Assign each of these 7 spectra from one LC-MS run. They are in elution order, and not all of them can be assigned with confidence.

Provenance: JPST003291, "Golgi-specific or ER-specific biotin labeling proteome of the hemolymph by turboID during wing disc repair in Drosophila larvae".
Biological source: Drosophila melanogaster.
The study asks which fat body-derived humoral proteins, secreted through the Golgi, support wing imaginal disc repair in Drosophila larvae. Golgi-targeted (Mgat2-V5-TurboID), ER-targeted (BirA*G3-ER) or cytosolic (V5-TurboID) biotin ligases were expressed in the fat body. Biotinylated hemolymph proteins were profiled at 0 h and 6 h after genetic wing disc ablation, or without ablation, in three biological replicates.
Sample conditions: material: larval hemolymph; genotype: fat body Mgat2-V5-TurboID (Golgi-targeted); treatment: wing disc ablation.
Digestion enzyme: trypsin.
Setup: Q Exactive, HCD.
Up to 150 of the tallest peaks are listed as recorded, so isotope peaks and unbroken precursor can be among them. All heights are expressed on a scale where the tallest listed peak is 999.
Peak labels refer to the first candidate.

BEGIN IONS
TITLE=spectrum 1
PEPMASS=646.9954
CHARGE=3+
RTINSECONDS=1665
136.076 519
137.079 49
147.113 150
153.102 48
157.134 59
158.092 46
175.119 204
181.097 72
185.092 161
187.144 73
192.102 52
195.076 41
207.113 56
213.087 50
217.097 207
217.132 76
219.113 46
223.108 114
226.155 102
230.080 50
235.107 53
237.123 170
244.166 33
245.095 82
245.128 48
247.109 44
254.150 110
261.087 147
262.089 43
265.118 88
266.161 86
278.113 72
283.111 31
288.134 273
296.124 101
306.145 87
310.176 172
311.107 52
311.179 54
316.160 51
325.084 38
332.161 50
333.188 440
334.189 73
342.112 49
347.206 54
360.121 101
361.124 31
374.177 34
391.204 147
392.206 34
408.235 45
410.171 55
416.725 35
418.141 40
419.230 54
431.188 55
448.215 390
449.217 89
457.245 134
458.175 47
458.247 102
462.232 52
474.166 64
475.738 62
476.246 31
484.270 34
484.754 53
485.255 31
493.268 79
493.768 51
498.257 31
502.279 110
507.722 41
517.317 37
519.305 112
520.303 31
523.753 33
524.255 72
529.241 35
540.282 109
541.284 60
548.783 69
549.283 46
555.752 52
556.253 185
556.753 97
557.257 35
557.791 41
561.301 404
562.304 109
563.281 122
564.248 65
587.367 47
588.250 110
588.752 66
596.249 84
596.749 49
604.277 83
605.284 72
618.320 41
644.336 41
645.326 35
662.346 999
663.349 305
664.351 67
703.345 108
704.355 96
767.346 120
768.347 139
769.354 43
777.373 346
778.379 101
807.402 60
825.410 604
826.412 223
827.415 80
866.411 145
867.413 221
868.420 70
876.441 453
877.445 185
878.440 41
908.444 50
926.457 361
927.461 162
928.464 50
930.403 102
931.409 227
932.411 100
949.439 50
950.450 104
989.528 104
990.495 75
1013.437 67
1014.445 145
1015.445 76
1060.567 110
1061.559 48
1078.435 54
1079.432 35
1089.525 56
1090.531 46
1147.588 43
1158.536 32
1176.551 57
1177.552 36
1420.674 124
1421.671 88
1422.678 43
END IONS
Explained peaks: 136.08 imm. Y, 137.08 imm. Y iso1, 158.09 y1-NH3, 175.12 y1, 207.11 internal FS-CO, 217.10 internal FS-H2O, 217.13 internal PF-CO, 226.16 a2, 235.11 internal FS, 237.12 b2-NH3, 245.13 internal PF, 247.11 internal YT-H2O, 254.15 b2, 265.12 internal YT, 266.16 internal HK, 316.16 y3-NH3, 332.16 internal PFS, 333.19 y3, 334.19 y3 iso1, 416.73 b7-H2O 2+, 431.19 y4-NH3, 448.22 y4, 449.22 y4 iso1, 498.26 b8-H2O 2+, 502.28 b4-NH3, 519.31 b4, 520.30 b4 iso1, 548.78 b9-H2O 2+, 549.28 b9-H2O 2+ iso1, 557.79 b9 2+, 561.30 y5, 562.30 y5 iso1, 644.34 y6-H2O, 645.33 y6-NH3, 662.35 y6, 663.35 y6 iso1, 664.35 y6 iso2, 807.40 y7-H2O, 825.41 y7, 826.41 y7 iso1, 827.42 y7 iso2, 908.44 y8-H2O, 926.46 y8, 927.46 y8 iso1, 928.46 y8 iso2, 1089.53 y9, 1090.53 y9 iso1, 1158.54 y10-H2O, 1176.55 y10, 1177.55 y10 iso1, 1420.67 y12, 1421.67 y12 iso1, 1422.68 y12 iso2
Interpretation: [Delta:H(2)C(2)]-LNHKPFSYTYTIDSAR
How sure: 85%
Other possibilities: anything else (15%)
Theoretical neutral mass: 1937.9636 Da | Intensity explained: 47% | Order taken from the database: L1-N2, H3-K4, P5-F6, S14-A15

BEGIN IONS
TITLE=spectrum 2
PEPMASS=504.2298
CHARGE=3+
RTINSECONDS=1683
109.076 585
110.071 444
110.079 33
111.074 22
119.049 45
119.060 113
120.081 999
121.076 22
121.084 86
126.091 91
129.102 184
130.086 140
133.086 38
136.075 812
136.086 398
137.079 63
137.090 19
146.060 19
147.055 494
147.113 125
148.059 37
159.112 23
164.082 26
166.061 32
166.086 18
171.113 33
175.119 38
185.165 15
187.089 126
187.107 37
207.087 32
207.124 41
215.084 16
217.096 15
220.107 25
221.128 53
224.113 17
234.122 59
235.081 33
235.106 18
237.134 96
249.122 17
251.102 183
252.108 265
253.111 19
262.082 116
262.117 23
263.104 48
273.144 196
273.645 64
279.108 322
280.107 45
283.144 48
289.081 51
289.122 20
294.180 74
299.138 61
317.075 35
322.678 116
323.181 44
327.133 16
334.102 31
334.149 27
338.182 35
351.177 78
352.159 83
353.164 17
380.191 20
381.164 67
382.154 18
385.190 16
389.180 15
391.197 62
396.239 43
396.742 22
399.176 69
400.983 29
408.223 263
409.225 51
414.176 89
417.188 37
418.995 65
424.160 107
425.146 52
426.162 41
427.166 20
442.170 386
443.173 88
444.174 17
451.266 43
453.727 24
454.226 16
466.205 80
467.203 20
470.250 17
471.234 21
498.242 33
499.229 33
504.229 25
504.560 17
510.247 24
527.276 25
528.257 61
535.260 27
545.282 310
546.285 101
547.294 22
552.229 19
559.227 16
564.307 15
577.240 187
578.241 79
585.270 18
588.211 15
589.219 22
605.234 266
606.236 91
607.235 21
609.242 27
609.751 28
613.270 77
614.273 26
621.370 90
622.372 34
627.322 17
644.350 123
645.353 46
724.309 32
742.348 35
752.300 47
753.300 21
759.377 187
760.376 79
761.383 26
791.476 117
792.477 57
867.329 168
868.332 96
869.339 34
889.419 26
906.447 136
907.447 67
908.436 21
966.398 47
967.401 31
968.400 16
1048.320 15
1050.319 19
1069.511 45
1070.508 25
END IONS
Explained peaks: 110.07 imm. H, 111.07 imm. H iso1, 120.08 imm. F, 121.08 imm. F iso1, 129.10 y1-H2O, 130.09 y1-NH3, 136.08 imm. Y, 136.09 a1, 137.08 imm. Y iso1, 137.09 a1 iso1, 147.11 y1, 164.08 b1, 224.11 internal HN-CO, 234.12 internal NF-CO, 235.11 internal FD-CO, 237.13 internal VH, 252.11 internal HN, 253.11 internal HN iso1, 262.12 internal NF, 263.10 internal FD, 273.14 y4 2+, 273.65 y4 2+ iso1, 279.11 b2, 294.18 y2, 299.14 internal YY-CO, 322.68 y5 2+, 323.18 y5 2+ iso1, 327.13 internal YY, 351.18 internal VHN, 352.16 internal DVH, 353.16 internal DVH iso1, 380.19 y6 2+, 391.20 y3-NH3, 399.18 internal HNF, 408.22 y3, 409.23 y3 iso1, 414.18 a3, 424.16 b3-H2O, 426.16 internal YFD, 427.17 internal YFD iso1, 442.17 b3, 443.17 b3 iso1, 444.17 b3 iso2, 453.73 y7 2+, 454.23 y7 2+ iso1, 466.21 internal DVHN, 498.24 internal VHNF, 499.23 internal FDVH, 504.23 p 3+, 504.56 p 3+ iso1, 528.26 y4-NH3, 535.26 y8 2+, 545.28 y4, 546.29 y4 iso1, 547.29 y4 iso2, 552.23 b8 2+, 577.24 a4, 578.24 a4 iso1, 605.23 b4, 606.24 b4 iso1, 607.24 b4 iso2, 627.32 y5-NH3, 644.35 y5, 645.35 y5 iso1, 724.31 a5, 742.35 y6-NH3, 752.30 b5, 753.30 b5 iso1, 759.38 y6, 760.38 y6 iso1, 761.38 y6 iso2, 867.33 b6, 868.33 b6 iso1, 869.34 b6 iso2, 889.42 y7-NH3, 906.45 y7, 907.45 y7 iso1, 966.40 b7, 967.40 b7 iso1, 968.40 b7 iso2, 1069.51 y8, 1070.51 y8 iso1
Interpretation: [Delta:H(2)C(2)]-HDYYFDVHNFK
How sure: 85%
Other possibilities: anything else (15%)
Theoretical neutral mass: 1509.6677 Da | Intensity explained: 70% | Order taken from the database: none

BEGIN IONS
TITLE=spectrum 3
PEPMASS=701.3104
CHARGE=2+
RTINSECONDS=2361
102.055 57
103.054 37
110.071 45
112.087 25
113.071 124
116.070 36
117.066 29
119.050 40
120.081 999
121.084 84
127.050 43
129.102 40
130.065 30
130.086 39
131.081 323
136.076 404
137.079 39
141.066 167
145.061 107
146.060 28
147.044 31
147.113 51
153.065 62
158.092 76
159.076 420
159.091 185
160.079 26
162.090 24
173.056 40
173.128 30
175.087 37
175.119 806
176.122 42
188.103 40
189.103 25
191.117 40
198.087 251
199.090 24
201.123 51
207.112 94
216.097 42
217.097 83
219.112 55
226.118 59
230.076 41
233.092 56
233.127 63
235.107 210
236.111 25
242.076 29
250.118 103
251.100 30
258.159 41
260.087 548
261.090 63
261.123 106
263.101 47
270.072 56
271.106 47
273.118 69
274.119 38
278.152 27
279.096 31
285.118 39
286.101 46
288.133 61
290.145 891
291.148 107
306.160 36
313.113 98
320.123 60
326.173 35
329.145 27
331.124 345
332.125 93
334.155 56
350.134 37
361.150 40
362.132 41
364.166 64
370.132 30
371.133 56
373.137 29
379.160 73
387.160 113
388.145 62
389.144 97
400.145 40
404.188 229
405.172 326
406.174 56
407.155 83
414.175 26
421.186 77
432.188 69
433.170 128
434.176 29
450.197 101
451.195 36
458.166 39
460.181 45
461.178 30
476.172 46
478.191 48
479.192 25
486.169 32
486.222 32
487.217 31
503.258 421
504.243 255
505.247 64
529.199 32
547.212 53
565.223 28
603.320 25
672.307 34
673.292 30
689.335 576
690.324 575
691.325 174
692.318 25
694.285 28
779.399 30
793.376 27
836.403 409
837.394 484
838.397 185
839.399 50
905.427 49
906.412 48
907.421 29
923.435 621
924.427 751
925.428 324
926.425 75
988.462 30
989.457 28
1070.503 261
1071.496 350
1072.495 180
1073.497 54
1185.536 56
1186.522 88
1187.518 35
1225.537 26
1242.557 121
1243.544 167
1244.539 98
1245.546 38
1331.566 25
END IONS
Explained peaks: 112.09 imm. R-NH3, 117.07 internal SG-CO, 120.08 imm. F, 121.08 imm. F iso1, 127.05 internal SG-H2O, 131.08 a2, 141.07 b2-H2O, 145.06 internal SG, 158.09 y1-NH3, 159.08 b2, 159.09 imm. W, 160.08 b2 iso1, 173.06 internal GD, 175.12 y1, 176.12 y1 iso1, 188.10 a3, 198.09 b3-H2O, 199.09 b3-H2O iso1, 207.11 internal FS-CO, 216.10 b3, 217.10 internal FS-H2O, 235.11 internal FS, 236.11 internal FS iso1, 242.08 internal SGD-H2O, 260.09 internal SGD, 261.09 internal SGD iso1, 263.10 internal DF, 273.12 y2-NH3, 290.15 y2, 291.15 y2 iso1, 306.16 internal FW-CO, 313.11 b4-H2O, 320.12 internal GDF, 331.12 b4, 332.13 internal DFS-H2O, 334.16 internal FW, 350.13 internal DFS, 387.16 y3-H2O, 388.15 y3-NH3, 405.17 y3, 406.17 y3 iso1, 407.16 internal SGDF, 421.19 internal SFW, 450.20 a5, 460.18 b5-H2O, 478.19 b5, 479.19 b5 iso1, 486.22 y4-H2O, 487.22 y4-NH3, 504.24 y4, 505.25 y4 iso1, 547.21 b6-H2O, 565.22 b6, 672.31 y5-H2O, 673.29 y5-NH3, 690.32 y5, 691.33 y5 iso1, 694.29 b7-H2O, 837.39 y6, 838.40 y6 iso1, 839.40 y6 iso2, 906.41 y7-H2O, 907.42 y7-H2O iso1, 924.43 y7, 925.43 y7 iso1, 926.43 y7 iso2, 1071.50 y8, 1072.50 y8 iso1, 1073.50 y8 iso2, 1186.52 y9, 1187.52 y9 iso1, 1225.54 y10-H2O, 1243.54 y10, 1244.54 y10 iso1, 1245.55 y10 iso2
Interpretation: ASGDFSFWVN[Deamidated]DR
How sure: 75%
Other possibilities: ASGDFSFWVNDR picked at isotope +1 (25%)

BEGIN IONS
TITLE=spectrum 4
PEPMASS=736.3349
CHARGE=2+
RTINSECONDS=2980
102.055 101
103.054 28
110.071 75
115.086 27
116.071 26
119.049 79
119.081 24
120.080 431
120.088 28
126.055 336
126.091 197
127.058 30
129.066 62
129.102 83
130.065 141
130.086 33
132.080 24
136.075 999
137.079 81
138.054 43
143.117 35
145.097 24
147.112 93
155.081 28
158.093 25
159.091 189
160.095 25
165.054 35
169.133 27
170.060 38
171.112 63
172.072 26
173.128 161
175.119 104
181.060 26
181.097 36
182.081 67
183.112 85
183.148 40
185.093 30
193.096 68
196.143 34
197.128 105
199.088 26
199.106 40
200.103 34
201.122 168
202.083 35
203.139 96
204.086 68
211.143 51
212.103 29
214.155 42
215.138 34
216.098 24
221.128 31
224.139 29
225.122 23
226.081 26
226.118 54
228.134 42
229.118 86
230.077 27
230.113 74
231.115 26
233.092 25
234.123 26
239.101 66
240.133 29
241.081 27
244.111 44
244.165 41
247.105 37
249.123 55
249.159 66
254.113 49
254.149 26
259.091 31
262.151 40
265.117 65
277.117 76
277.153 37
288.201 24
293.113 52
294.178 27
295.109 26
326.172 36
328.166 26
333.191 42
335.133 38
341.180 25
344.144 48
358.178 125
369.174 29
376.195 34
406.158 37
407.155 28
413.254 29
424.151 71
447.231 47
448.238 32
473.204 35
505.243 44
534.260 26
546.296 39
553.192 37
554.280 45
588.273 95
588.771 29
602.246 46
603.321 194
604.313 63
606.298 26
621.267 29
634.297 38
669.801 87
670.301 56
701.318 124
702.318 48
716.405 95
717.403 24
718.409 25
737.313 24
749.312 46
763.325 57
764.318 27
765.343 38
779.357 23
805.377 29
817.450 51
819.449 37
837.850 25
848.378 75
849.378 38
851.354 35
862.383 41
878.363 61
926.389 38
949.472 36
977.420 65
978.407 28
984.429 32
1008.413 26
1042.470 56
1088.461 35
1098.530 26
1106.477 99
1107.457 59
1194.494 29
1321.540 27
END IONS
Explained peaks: 102.06 imm. E, 120.08 imm. F, 136.08 imm. Y, 137.08 imm. Y iso1, 201.12 a2, 203.14 y2, 229.12 b2, 326.17 internal DPL, 344.14 b3, 358.18 internal PLM[Oxidation], 406.16 internal FEE, 424.15 internal M[Oxidation]FE, 473.20 internal DPLM[Oxidation], 505.24 internal PLM[Oxidation]F, 553.19 internal M[Oxidation]FEE, 554.28 b5, 701.32 b6, 702.32 b6 iso1, 763.33 internal PLM[Oxidation]FEE, 848.38 b7, 849.38 b7 iso1, 977.42 b8, 1042.47 b9-CH4SO, 1088.46 b9-H2O, 1106.48 b9
Interpretation: VEDPLM[Oxidation]FEEYIA
How sure: 80%
Other possibilities: anything else (20%)

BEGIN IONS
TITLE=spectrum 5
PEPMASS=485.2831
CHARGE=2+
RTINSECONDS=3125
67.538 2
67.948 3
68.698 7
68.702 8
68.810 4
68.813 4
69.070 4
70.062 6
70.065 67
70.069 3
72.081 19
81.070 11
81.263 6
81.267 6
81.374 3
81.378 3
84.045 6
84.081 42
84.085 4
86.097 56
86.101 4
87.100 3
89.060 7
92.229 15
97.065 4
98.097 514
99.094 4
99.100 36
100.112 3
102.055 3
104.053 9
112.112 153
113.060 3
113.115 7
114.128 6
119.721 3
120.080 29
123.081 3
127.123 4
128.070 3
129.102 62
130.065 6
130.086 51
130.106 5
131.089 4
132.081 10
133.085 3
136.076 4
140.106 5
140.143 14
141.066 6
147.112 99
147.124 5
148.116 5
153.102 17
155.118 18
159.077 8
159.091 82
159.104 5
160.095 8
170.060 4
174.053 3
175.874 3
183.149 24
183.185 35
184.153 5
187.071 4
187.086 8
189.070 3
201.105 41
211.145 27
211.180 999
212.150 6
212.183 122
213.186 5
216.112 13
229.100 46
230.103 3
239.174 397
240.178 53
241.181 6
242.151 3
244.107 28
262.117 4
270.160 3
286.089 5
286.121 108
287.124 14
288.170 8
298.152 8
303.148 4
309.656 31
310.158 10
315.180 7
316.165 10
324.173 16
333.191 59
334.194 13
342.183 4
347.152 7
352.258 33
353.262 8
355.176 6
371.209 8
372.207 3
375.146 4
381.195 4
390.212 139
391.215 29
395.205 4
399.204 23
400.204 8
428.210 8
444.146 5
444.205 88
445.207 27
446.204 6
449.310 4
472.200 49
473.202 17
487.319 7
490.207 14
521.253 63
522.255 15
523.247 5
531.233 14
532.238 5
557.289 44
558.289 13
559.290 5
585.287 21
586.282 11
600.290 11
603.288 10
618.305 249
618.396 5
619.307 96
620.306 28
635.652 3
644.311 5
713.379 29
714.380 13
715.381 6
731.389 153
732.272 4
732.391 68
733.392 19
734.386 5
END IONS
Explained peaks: 70.07 imm. P, 72.08 imm. V, 84.08 imm. K-NH3, 86.10 imm. L/I, 87.10 imm. L/I iso1, 104.05 imm. M, 112.11 a1, 113.12 a1 iso1, 129.10 y1-H2O, 130.09 y1-NH3, 130.11 y1-H2O iso1, 131.09 y1-NH3 iso1, 140.11 b1, 147.11 y1, 148.12 y1 iso1, 159.09 imm. W, 160.10 imm. W iso1, 183.15 internal LP-CO, 184.15 internal LP-CO iso1, 189.07 internal MG, 201.11 internal PM-CO, 211.15 internal LP, 211.18 a2, 212.15 internal LP iso1, 212.18 a2 iso1, 213.19 a2 iso2, 216.11 internal GW-CO, 229.10 internal PM, 230.10 internal PM iso1, 239.17 b2, 240.18 b2 iso1, 241.18 b2 iso2, 244.11 internal GW, 286.12 internal PMG, 287.12 internal PMG iso1, 309.66 y5 2+, 310.16 y5 2+ iso1, 315.18 y2-H2O, 316.17 y2-NH3, 333.19 y2, 334.19 y2 iso1, 342.18 internal LPM, 352.26 b3, 353.26 b3 iso1, 375.15 internal MGW, 390.21 y3, 391.22 y3 iso1, 399.20 internal LPMG, 400.20 internal LPMG iso1, 449.31 b4, 472.20 internal PMGW, 473.20 internal PMGW iso1, 521.25 y4, 522.26 y4 iso1, 618.31 y5, 619.31 y5 iso1, 620.31 y5 iso2, 731.39 y6, 732.39 y6 iso1, 733.39 y6 iso2
Interpretation: [Delta:H(2)C(2)]-LVLPMGWK
How sure: 85%
Other possibilities: anything else (15%)
Theoretical neutral mass: 968.5517 Da | Intensity explained: 74% | Order taken from the database: none

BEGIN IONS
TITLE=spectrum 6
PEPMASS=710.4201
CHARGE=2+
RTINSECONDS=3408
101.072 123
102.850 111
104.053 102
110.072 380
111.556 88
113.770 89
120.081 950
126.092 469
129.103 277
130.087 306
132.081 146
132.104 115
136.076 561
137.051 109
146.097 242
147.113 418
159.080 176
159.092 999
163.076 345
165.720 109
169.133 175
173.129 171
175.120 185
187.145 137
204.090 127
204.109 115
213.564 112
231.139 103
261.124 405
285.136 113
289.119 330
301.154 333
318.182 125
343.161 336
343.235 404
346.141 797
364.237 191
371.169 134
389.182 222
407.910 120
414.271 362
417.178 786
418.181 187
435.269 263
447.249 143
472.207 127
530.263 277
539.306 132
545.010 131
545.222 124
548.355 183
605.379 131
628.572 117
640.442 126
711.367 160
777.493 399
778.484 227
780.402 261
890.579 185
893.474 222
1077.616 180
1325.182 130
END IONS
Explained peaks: 110.07 imm. H, 120.08 imm. F, 129.10 y1-H2O, 130.09 y1-NH3, 146.10 a1, 147.11 y1, 261.12 a2, 289.12 b2, 343.24 y3, 346.14 b3, 364.24 internal LIH, 389.18 a4, 414.27 y4, 417.18 b4, 418.18 b4 iso1, 435.27 internal ALIH, 447.25 b8 2+, 530.26 b5, 539.31 b10 2+, 640.44 y6, 777.49 y7, 780.40 b7, 890.58 y8, 1077.62 b10
Interpretation: [Delta:H(2)C(2)]-FDGALIHLIAPVK
How sure: 85%
Other possibilities: anything else (15%)
Theoretical neutral mass: 1418.8286 Da | Intensity explained: 53% | Order taken from the database: F1-D2, P11-V12

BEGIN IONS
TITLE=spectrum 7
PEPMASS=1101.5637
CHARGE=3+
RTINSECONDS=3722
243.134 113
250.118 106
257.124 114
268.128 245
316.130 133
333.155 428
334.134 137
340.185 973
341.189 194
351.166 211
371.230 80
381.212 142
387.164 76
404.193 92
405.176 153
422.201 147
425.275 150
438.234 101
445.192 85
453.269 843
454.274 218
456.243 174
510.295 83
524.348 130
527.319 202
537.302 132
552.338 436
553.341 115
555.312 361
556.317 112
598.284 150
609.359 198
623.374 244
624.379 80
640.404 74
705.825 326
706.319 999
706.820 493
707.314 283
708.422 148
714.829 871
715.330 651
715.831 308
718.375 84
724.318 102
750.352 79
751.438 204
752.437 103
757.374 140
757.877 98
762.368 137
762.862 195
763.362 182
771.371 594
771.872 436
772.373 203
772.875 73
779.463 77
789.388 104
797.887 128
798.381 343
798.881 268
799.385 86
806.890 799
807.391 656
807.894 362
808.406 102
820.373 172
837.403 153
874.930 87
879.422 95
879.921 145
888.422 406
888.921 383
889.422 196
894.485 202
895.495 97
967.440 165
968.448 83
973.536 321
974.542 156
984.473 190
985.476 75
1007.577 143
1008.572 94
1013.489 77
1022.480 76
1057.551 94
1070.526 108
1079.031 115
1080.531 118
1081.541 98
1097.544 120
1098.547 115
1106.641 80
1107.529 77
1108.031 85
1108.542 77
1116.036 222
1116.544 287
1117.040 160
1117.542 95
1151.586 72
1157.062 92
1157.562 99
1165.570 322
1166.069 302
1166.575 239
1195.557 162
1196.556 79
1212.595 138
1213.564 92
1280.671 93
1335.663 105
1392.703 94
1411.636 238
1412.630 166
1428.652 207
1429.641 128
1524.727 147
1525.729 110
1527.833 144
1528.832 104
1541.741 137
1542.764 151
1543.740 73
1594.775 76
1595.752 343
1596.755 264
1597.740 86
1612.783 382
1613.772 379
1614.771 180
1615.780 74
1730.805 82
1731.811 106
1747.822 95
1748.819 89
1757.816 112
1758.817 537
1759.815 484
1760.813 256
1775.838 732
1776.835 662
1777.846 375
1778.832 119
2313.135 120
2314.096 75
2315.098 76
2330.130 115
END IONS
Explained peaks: 243.13 internal LE, 257.12 internal AQG, 333.16 y3-H2O, 334.13 y3-NH3, 340.19 internal PLE, 341.19 internal PLE iso1, 351.17 y3, 404.19 y4-H2O, 405.18 y4-NH3, 422.20 y4, 445.19 internal LDTD, 453.27 internal PLEL, 454.27 internal PLEL iso1, 456.24 internal PTSIG, 552.34 internal PLELV, 553.34 internal PLELV iso1, 555.31 internal PTSIGV, 556.32 internal PTSIGV iso1, 598.28 b10-NH3 2+, 623.37 internal PLELVA, 624.38 internal PLELVA iso1, 705.83 b12-H2O 2+, 706.32 b6-H2O, 714.83 b12 2+, 715.33 b12 2+ iso1, 715.83 b12 2+ iso2, 724.32 b6, 762.37 b13-H2O 2+, 762.86 b13-NH3 2+, 763.36 b13-NH3 2+ iso1, 771.37 b13 2+, 771.87 b13 2+ iso1, 772.37 b13 2+ iso2, 772.88 b13 2+ iso3, 797.89 b14-H2O 2+, 798.38 b14-NH3 2+, 798.88 b14-NH3 2+ iso1, 799.39 b14-NH3 2+ iso2, 806.89 b14 2+, 807.39 b14 2+ iso1, 807.89 b14 2+ iso2, 820.37 b7-NH3, 837.40 b7, 879.42 b15-H2O 2+, 879.92 b15-NH3 2+, 888.42 b15 2+, 888.92 b15 2+ iso1, 889.42 b15 2+ iso2, 967.44 b8-NH3, 968.45 b8-NH3 iso1, 973.54 y9, 974.54 y9 iso1, 984.47 b8, 985.48 b8 iso1, 1079.03 b19-NH3 2+, 1080.53 b9-NH3, 1081.54 b9-NH3 iso1, 1097.54 b9, 1098.55 b9 iso1, 1116.04 b20 2+, 1116.54 b20 2+ iso1, 1117.04 b20 2+ iso2, 1117.54 b20 2+ iso3, 1165.57 b21 2+, 1166.07 b21 2+ iso1, 1166.58 b21 2+ iso2, 1195.56 b10-NH3, 1196.56 b10-NH3 iso1, 1212.60 b10, 1411.64 b12-NH3, 1412.63 b12-NH3 iso1, 1428.65 b12, 1524.73 b13-NH3, 1525.73 b13-NH3 iso1, 1527.83 y15, 1528.83 y15 iso1, 1541.74 b13, 1594.78 b14-H2O, 1595.75 b14-NH3, 1596.76 b14-NH3 iso1, 1612.78 b14, 1757.82 b15-H2O, 1758.82 b15-NH3, 1759.82 b15-NH3 iso1, 1760.81 b15-NH3 iso2, 1775.84 b15, 1776.84 b15 iso1, 1777.85 b15 iso2, 2313.14 b21-NH3, 2330.13 b21
Interpretation: QFSSHHLFLDTDLAYPTSIGVPLELVAQGF
How sure: 90%
Theoretical neutral mass: 3301.6659 Da | Intensity explained: 76% | Order taken from the database: Q1-H6, T11-D12, P16-G20, P22-V26, Q28-F30